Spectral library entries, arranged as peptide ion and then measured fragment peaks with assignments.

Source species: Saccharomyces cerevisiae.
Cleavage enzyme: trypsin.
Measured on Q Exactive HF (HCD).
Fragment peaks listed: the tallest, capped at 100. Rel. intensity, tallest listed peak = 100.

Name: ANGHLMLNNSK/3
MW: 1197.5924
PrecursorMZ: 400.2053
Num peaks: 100
83.061 6
84.045 18
84.081 59 K-NH3 immonium
86.097 100 L/I immonium
87.056 18 N immonium
88.040 4
89.071 4
98.024 3
99.056 4
101.072 6
102.055 4
104.053 10 M immonium
107.049 6
110.072 91 H immonium
112.087 8
113.071 4
115.022 6
115.087 4
116.071 5
120.081 6
122.072 5
129.066 4
129.102 46 y(1)-H2O
130.087 20 y(1)-NH3
134.060 4
136.076 7
138.066 4
141.066 21
141.102 4
143.118 5
147.113 21 y(1)
150.066 3
152.034 3
153.065 4
158.092 9 a(2)
159.113 3
166.062 3
166.114 5
167.093 14
169.061 7 b(2)-NH3
169.134 4
175.119 54
177.077 3
178.061 12
183.113 4
186.087 4 b(2)
195.088 31
197.129 5
199.180 10
201.124 4
212.066 4
213.090 4
216.134 6 y(2)-H2O
217.053 5
217.138 9
219.321 28
223.156 9
228.135 5
229.094 8
234.145 19 y(2)
245.132 7
247.082 6
251.150 10
264.109 13
271.177 5
274.094 3
275.077 8
286.634 5
287.135 10
291.119 9
292.103 18
308.171 8 internal-GHL
309.130 14 internal-NGH
331.161 7 y(3)-NH3
335.147 11
339.169 5
348.188 9 y(3)
359.172 4 internal-MLN
363.139 11 b(4)-NH3
375.235 8
380.166 4 b(4)
383.141 4
384.119 3
388.162 4
405.188 8
422.214 4 internal-NGHL
427.191 3
428.178 5
435.205 6
436.203 6
445.203 10 y(4)-NH3
448.229 6
462.232 12 y(4)
476.227 10 b(5)-NH3
553.252 4
573.263 6
575.319 9 y(5)
689.331 4 y(6)-NH3
706.357 8 y(6)
819.432 5 y(7)
Confidence: 0.99

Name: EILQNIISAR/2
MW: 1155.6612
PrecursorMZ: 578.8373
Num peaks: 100
84.045 10 E-H2O immonium
84.081 10
86.097 100 L/I immonium
87.056 7 N immonium
88.040 7
101.071 7 Q immonium
102.055 7 a(1)
107.049 14
109.076 5
110.071 10
112.087 4 R-NH3 immonium
120.081 18
121.029 3
122.060 10
125.071 3
129.066 5
129.102 10
130.050 3
130.086 6
131.118 4
136.076 13
137.060 4
141.102 3
143.082 3
147.044 2
147.112 7
151.039 3
155.082 4
155.118 4
157.060 4
157.097 2
158.092 5 y(1)-NH3
159.113 2
167.070 5
169.097 3
171.077 3
171.113 3
173.092 4
173.128 9
174.087 4
175.119 16 y(1)
183.112 7
184.072 4
185.165 3
186.124 9
197.128 7
199.073 3
199.180 6
200.139 12
201.123 9
202.083 7
205.098 5
213.090 10
213.159 3
214.118 8
215.139 27 a(2)
220.098 9
220.124 6
225.092 4
225.123 4 b(2)-H2O
226.086 8
228.103 7
228.134 8
238.118 2
242.116 4
242.150 6
243.133 9 b(2)
247.107 2
260.197 4
283.139 10
297.155 4
301.151 3
309.117 2
315.168 3
316.162 3 y(3)-NH3
331.132 2
333.186 7 y(3)
345.105 3
356.191 5 internal-LQN
368.146 4
383.158 4
434.232 3
446.271 9 y(4)
473.187 3
475.185 6
521.256 6
549.194 5
559.353 6 y(5)
560.200 4
561.207 11
563.276 4
673.399 15 y(6)
682.349 5
728.353 3
753.388 4
784.426 5 y(7)-NH3
801.457 9 y(7)
825.372 11
842.402 13
914.541 8 y(8)
Confidence: 0.99

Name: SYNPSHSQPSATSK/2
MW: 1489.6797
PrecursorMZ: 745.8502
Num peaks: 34
110.072 51 H immonium
129.103 27 y(1)-H2O
130.086 12 y(1)-NH3
136.076 19 Y immonium
147.004 6
147.113 20 y(1)
170.090 7
190.560 7
216.135 8 y(2)-H2O
220.176 100
223.108 72 a(2)
234.145 24 y(2)
251.103 26 b(2)
278.114 8 internal-YN
335.195 11 y(3)
356.412 7
391.168 8
537.237 12
554.771 8 y(11)-H2O^2
563.784 17 y(11)^2
566.824 9
590.315 47 y(6)
604.364 8
636.055 8
640.282 9
665.035 13
669.395 13
671.038 9
715.925 14
729.328 24
805.396 17 y(8)
874.826 8
942.463 12 y(9)
1126.546 18 y(11)
Confidence: 0.99